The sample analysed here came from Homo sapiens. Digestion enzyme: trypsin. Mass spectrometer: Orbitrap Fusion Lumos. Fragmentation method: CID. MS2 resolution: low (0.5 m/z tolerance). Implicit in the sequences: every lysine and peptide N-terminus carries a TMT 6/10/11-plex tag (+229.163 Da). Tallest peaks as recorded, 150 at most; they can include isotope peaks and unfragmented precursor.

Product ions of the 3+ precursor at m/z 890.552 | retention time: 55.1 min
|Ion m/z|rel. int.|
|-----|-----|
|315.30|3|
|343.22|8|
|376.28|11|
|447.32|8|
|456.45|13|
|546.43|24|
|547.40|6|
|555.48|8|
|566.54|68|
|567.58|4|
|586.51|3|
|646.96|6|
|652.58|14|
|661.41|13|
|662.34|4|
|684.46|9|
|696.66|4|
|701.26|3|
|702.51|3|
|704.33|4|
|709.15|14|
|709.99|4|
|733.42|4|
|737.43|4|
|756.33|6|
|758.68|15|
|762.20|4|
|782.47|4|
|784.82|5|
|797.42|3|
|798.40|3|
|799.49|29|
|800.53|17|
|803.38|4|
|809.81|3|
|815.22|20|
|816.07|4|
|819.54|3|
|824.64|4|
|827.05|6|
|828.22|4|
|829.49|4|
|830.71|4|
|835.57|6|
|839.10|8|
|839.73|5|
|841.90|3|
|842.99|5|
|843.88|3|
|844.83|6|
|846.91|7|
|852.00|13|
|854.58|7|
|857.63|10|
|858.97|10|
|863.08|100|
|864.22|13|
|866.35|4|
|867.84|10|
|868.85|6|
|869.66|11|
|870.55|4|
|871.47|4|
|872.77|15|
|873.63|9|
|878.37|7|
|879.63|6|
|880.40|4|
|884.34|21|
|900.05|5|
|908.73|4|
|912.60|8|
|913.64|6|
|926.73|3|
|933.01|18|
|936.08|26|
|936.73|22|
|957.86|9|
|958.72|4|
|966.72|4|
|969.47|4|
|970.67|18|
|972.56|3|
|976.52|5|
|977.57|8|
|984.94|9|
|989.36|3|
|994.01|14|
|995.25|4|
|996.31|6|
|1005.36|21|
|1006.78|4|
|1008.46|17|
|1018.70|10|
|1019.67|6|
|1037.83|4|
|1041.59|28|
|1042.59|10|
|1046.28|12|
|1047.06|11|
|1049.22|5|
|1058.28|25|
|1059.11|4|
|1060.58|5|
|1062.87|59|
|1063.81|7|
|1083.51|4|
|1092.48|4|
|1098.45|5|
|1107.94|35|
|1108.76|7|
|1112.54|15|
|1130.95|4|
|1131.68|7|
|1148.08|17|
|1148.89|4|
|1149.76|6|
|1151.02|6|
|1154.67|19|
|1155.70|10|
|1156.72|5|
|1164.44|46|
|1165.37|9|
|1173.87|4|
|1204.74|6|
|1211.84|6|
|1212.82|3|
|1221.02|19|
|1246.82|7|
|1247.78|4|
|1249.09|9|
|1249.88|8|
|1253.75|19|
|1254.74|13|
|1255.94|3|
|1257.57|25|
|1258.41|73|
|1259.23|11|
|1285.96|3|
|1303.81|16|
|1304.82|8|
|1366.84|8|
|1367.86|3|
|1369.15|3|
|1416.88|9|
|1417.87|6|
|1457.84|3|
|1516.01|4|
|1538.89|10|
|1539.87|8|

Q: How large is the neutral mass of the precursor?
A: The neutral mass is 2668.634 Da, from (m/z − 1.00728) × 3.

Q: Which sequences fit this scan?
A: IIVEDLELVLGDLKDVAK
Confidence: 99%
Runners-up: none in contention

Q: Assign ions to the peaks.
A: 376.28 y1, 447.32 y2, 546.43 y3, 661.41 y4, 1018.70 y5, 1131.68 y6, 566.54 y6++, 1246.82 y7, 1303.81 y8, 652.58 y8++, 1416.88 y9, 709.15 y9++, 1516.01 y10, 758.68 y10++, 815.22 y11++, 879.63 y12++, 936.08 y13++, 1058.28 y15++, 1107.94 y16++, 1164.44 y17++, 343.22 b1, 456.45 b2, 555.48 b3, 684.46 b4, 799.49 b5, 912.60 b6, 1041.59 b7, 1154.67 b8, 1253.75 b9, 1366.84 b10, 1538.89 b12, 1005.36 b14++, 1062.87 b15++, 315.30 a1, 547.40 y3 13C, 662.34 y4 13C, 800.53 b5 13C, 913.64 b6 13C, 1019.67 y5 13C, 1042.59 b7 13C, 1155.70 b8 13C, 1247.78 y7 13C, 1254.74 b9 13C, 1304.82 y8 13C, 1367.86 b10 13C, 1417.87 y9 13C, 1539.87 b12 13C

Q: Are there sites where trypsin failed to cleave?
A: 1 left uncut: after K14.

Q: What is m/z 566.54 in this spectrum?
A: At m/z 566.54: y6++, corresponding to the last 6 residues (LKDVAK), charge 2+.

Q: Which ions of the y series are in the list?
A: y1, y2, y3, y4, y5, y6, y7, y8, y9, y10, y11, y12, y13, y15, y16 and y17.